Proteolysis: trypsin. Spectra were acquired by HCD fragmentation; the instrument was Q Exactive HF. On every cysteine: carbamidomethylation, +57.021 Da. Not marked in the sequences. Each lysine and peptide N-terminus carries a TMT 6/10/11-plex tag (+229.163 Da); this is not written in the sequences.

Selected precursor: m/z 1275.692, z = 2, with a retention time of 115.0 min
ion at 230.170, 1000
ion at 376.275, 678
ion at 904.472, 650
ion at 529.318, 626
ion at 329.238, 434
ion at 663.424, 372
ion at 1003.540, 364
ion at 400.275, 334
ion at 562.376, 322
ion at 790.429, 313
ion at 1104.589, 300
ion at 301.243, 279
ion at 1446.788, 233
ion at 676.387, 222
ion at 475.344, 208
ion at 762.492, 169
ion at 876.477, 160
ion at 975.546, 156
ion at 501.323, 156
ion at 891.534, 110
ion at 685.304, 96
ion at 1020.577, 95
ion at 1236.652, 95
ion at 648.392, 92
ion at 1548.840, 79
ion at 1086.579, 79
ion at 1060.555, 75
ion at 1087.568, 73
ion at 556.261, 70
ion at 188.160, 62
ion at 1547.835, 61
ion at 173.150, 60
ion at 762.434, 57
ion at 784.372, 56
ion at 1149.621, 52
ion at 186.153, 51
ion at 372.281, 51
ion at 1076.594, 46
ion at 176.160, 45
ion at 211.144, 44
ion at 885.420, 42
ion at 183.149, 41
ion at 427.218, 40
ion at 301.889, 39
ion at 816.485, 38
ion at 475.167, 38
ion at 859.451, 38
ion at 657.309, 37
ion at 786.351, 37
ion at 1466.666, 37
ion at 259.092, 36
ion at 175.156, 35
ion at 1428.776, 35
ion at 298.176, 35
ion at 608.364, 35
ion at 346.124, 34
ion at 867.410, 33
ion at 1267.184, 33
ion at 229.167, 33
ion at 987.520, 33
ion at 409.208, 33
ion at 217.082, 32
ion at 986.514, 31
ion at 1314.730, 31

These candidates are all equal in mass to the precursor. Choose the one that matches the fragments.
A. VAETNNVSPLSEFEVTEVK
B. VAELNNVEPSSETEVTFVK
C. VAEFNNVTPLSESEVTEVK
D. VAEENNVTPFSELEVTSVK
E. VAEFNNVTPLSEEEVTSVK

E, peptide VAEFNNVTPLSEEEVTSVK.

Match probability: 99%
Annotated peaks:
ion	m/z
y1+ +K	376.275
y2+ +V	475.344
y3+ +S	562.376
y4+ +T	663.424
y5+ +V	762.492
y6+ +E	891.534
y7+ +E	1020.577
y8+ +E	1149.621
y9+ +S	1236.652
y11+ +PL	1446.788
y12+ +T	1547.835
b1+ +V	329.238
b2+ +A	400.275
b3+ +E	529.318
b4+ +F	676.387
b5+ +N	790.429
b6+ +N	904.472
b7+ +V	1003.540
b8+ +T	1104.589
b10+ +PL	1314.730
y11-H2O+	1428.776
b7-NH3+	986.514
b8-H2O+	1086.579
b8-NH3+	1087.568
a1+	301.243
a2+	372.281
a3+	501.323
a4+	648.392
a5+	762.434
a6+	876.477
a7+	975.546
a8+	1076.594
precursor-NH3++	1267.184
int(PL-CO)	183.149
int(PL)	211.144
int(SE)	217.082
int(EE)	259.092
int(VTP)	298.176
int(SEE)	346.124
int(PLSE)	427.218
int(SEEE)	475.167
int(PLSEE)	556.261
int(PLSEEE)	685.304
intact tag	230.170
b7-NH3+ M+1	987.520
y12+ M+1	1548.840